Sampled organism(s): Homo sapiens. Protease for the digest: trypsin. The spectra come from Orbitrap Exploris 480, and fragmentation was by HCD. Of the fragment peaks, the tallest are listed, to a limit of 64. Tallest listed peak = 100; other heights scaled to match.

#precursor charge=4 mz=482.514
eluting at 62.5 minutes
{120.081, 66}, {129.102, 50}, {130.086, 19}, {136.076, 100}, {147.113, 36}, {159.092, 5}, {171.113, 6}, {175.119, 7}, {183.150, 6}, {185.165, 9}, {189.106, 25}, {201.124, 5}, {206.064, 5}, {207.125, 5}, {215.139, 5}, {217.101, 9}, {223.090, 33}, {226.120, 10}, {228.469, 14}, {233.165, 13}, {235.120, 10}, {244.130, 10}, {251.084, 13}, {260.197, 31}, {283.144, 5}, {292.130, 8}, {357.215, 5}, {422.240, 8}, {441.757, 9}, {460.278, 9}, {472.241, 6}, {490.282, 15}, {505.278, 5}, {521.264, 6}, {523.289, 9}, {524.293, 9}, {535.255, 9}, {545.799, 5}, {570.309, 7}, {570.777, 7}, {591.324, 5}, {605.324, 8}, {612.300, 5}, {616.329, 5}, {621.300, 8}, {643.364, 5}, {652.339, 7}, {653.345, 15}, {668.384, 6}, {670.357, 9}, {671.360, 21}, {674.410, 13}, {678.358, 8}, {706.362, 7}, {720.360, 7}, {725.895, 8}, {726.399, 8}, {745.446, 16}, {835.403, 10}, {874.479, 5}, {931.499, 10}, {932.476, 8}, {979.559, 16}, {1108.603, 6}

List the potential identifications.
LCFLDKVEPHATIAEIK, 0.99

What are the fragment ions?
imm. F (120.08) | y1-H2O (129.10) | y1 (147.11) | y2 (260.20) | a2 (189.11) | y1-NH3 (130.09) | y9 (979.56) | y7 (745.45) | y9++ (490.28) | y6 (674.41) | y8++ (441.76) | b2 (217.10) | y4 (460.28) | y16+++ (605.32) | y13++ (725.90) | y13++ 13C (726.40) | internal-DKVE (472.24) | y12++ (668.38) | y10 (1108.60) | internal-LDK (357.22) | internal-PHATIA (591.32) | y10-H2O++ (545.80)

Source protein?
Very-long-chain enoyl-CoA reductase (TECR, Q9NZ01), residues 17 to 33.

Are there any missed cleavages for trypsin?
Yes, 1; the enzyme did not cut after K6.

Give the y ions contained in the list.
y1, y2, y4, y6, y7, y8, y9, y10, y12, y13 and y16.